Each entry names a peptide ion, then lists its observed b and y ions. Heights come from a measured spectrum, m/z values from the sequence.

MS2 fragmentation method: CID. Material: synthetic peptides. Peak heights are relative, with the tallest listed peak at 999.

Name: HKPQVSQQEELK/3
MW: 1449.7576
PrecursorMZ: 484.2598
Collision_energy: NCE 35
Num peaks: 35
147.11 59 y1
182.11 5 b3^2
195.12 10 y3^2
246.14 7 b4^2
260.20 464 y2
266.16 107 b2
295.67 109 b5^2
323.67 12 y5^2
339.19 55 b6^2
363.21 46 b3
387.70 50 y6^2
389.24 101 y3
403.22 48 b7^2
431.22 94 y7^2
467.25 134 b8^2
491.27 46 b4
518.28 144 y4
531.77 129 b9^2
544.78 19 y9^2
590.34 142 b5
593.31 193 y10^2
596.29 999 b10^2
646.34 302 y5
652.83 277 b11^2
657.36 174 y11^2
677.37 38 b6
774.40 204 y6
805.43 29 b7
861.43 397 y7
933.49 14 b8
960.50 53 y8
1062.53 4 b9
1088.56 2 y9
1185.61 2 y10
1191.58 4 b10

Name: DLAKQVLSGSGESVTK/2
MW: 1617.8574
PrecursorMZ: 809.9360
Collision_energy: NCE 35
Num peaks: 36
229.12 16 b2
248.16 65 y2
300.16 68 b3
347.23 32 y3
426.21 27 y9^2
428.25 139 b4
434.26 243 y4
500.28 19 b10^2
532.29 48 y11^2
556.31 372 b5
563.30 36 y5
593.31 29 b12^2
596.31 30 y12^2
620.33 220 y6
655.38 396 b6
660.36 464 y13^2
686.36 115 b14^2
695.88 525 y14^2
707.36 163 y7
752.42 671 y15^2
764.38 972 y8
768.46 568 b7
851.41 935 y9
855.49 308 b8
912.51 79 b9
964.49 999 y10
999.55 51 b10
1056.57 26 b11
1063.56 747 y11
1185.61 174 b12
1191.62 734 y12
1272.64 62 b13
1319.72 113 y13
1371.71 111 b14
1390.75 26 y14
1472.76 94 b15

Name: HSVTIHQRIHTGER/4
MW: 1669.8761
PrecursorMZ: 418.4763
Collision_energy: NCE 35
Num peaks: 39
175.12 101 y1
200.43 1 y5^3
225.10 87 b2
231.62 46 y4^2
238.13 1 y6^3
268.48 5 b7^3
290.16 5 y7^3
300.15 17 y5^2
304.16 21 y2
320.51 36 b8^3
324.17 37 b3
332.85 7 y8^3
338.18 130 b6^2
356.69 9 y6^2
361.18 129 y3
378.54 792 y9^3
402.21 67 b7^2
403.89 248 b10^3
425.21 100 b4
434.74 138 y7^2
437.57 26 b11^3
449.91 171 y11^3
456.58 16 b12^3
462.23 204 y4
480.26 39 b8^2
482.94 191 y12^3
498.77 999 y8^2
511.95 732 y13^3
536.80 31 b9^2
538.30 162 b5
567.30 337 y9^2
599.29 33 y5
605.33 87 b10^2
623.84 66 y10^2
674.37 180 y11^2
675.36 40 b6
712.37 9 y6
959.52 3 b8
1072.60 4 b9

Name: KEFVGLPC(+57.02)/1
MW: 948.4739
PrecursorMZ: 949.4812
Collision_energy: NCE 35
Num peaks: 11
276.10 23 y2
389.19 29 y3
405.21 8 b3
446.21 2 y4
504.28 41 b4
545.28 17 y5
561.30 20 b5
674.39 999 b6
692.34 15 y6
771.44 47 b7
821.39 7 y7

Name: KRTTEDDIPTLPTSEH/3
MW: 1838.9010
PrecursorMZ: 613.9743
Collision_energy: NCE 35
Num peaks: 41
244.15 13 b4^2
285.12 24 y2
285.20 24 b2
285.63 24 y5^2
308.67 5 b5^2
342.17 15 y6^2
366.19 68 b6^2
372.15 9 y3
386.25 3 b3
392.70 1 y7^2
423.70 233 b7^2
441.22 999 y8^2
473.20 21 y4
480.24 648 b8^2
487.30 2 b4
497.76 78 y9^2
528.77 58 b9^2
555.28 7 y10^2
570.25 526 y5
579.29 144 b10^2
616.34 2 b5
635.84 222 b11^2
677.31 3 y12^2
683.34 107 y6
684.36 39 b12^2
731.37 35 b6
734.89 6 b13^2
778.36 6 y14^2
778.40 6 b14^2
784.38 101 y7
842.92 88 b15^2
846.40 109 b7
856.41 9 y15^2
881.44 570 y8
959.48 581 b8
994.52 22 y9
1056.53 4 b9
1109.55 12 y10
1157.58 7 b10
1224.57 1 y11
1270.66 7 b11

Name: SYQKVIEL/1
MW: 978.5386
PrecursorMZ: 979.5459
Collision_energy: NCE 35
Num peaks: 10
374.23 3 y3
379.16 74 b3
473.30 3 y4
507.26 152 b4
601.39 89 y5
606.32 751 b5
719.41 999 b6
729.45 59 y6
848.45 860 b7
892.51 4 y7

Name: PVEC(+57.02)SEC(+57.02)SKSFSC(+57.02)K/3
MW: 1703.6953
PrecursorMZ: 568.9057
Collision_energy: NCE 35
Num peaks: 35
197.13 67 b2
271.13 1 y4^2
307.14 13 y2
314.64 3 y5^2
326.17 31 b3
378.69 9 y6^2
394.18 26 y3
422.21 10 y7^2
486.20 21 b4
502.22 62 y8^2
539.22 7 b9^2
541.24 31 y4
566.74 1 y9^2
573.23 5 b5
582.74 4 b10^2
610.26 70 y10^2
628.28 94 y5
656.27 2 b11^2
690.27 210 y11^2
699.79 4 b12^2
702.28 26 b6
754.79 999 y12^2
756.37 36 y6
779.80 11 b13^2
804.33 273 y13^2
843.40 23 y7
862.31 12 b7
949.34 16 b8
1003.43 11 y8
1077.43 4 b9
1132.48 4 y9
1164.47 2 b10
1219.51 8 y10
1311.53 1 b11
1379.54 1 y11

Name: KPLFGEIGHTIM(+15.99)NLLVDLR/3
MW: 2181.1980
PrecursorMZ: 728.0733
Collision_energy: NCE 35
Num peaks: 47
226.15 19 b2
272.17 5 b5^2
288.20 552 y2
308.19 1 y5^2
339.24 13 b3
393.23 2 b7^2
403.23 48 y3
486.31 41 b4
490.27 58 b9^2
495.28 9 y8^2
502.30 60 y4
540.80 35 b10^2
543.33 8 b5
597.34 105 b11^2
602.34 26 y10^2
615.38 167 y5
670.86 113 b12^2
670.87 113 y11^2
672.37 82 b6
699.38 24 y12^2
728.47 2 y6
755.92 31 y13^2
784.42 180 b14^2
785.46 114 b7
820.45 15 y14^2
840.96 194 b15^2
842.48 177 b8
842.51 177 y7
848.96 96 y15^2
890.49 158 b16^2
922.49 183 y16^2
948.01 999 b17^2
979.54 209 b9
989.54 155 y8
1004.55 24 b18^2
1027.56 281 y18^2
1080.58 20 b10
1102.63 51 y9
1193.67 19 b11
1203.68 33 y10
1340.70 10 b12
1340.74 10 y11
1397.76 5 y12
1454.75 1 b13
1510.84 1 y13
1567.83 1 b14
1696.91 1 y15

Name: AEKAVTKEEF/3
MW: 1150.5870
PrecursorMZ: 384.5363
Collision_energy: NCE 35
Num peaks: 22
166.09 457 y1
201.09 153 b2
250.15 177 b5^2
295.13 17 y2
300.67 130 b6^2
327.16 284 y5^2
329.18 77 b3
364.72 73 b7^2
400.22 114 b4
412.21 6 y7^2
424.17 26 y3
429.24 41 b8^2
476.26 569 y8^2
493.76 999 b9^2
499.29 224 b5
540.78 325 y9^2
552.27 231 y4
600.34 43 b6
653.31 365 y5
728.43 4 b7
752.38 5 y6
823.42 5 y7